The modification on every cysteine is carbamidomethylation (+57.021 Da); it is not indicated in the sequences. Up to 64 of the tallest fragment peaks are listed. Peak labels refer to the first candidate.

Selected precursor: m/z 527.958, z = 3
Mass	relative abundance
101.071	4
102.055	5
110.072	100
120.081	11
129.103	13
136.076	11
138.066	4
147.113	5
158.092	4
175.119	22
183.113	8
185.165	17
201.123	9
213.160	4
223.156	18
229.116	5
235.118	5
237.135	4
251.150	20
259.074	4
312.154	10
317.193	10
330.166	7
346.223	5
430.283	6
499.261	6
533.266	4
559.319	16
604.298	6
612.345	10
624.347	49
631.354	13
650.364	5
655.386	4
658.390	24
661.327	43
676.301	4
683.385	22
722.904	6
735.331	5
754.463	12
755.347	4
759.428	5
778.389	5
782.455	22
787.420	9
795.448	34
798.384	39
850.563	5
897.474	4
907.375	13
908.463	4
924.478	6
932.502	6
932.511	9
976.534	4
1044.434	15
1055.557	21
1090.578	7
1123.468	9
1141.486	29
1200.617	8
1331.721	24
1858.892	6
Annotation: 101.071: immonium Q, 102.055: immonium E, 110.072: immonium H, 158.092: y1-NH3, 175.119: y1, 223.156: a2, 251.150: b2, 346.223: b3-H2O, 430.283: y4, 559.319: y5, 650.364: b6, 658.390: y6, 722.904: y13^2, 759.428: a7, 787.420: b7, 795.448: y7, 924.478: b8, 932.502: y8, 1090.578: y10, 1200.617: y11-H2O, 1331.721: y12
Leading candidate: HLLQSAHHVEALAR
Confidence: very high, 99%
Molecular formula: C69H112N24O19 | Theoretical neutral mass: 1580.8536 Da | Intensity explained: 40% | Bonds covered: 9 of 13 | Protein's organism: Trypanosoma brucei | Measured neutral mass: 1580.852 Da | Stretches of unproven order: L3-Q4, S5-A6, A11-A13

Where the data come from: This one is from Trypanosoma brucei. Conditions of this sample: material: cells; time: bloodstream form. Protease for the digest: trypsin. Acquisition was done on Q Exactive. Fragments with a clear isotope pattern were recalculated as singly charged ions.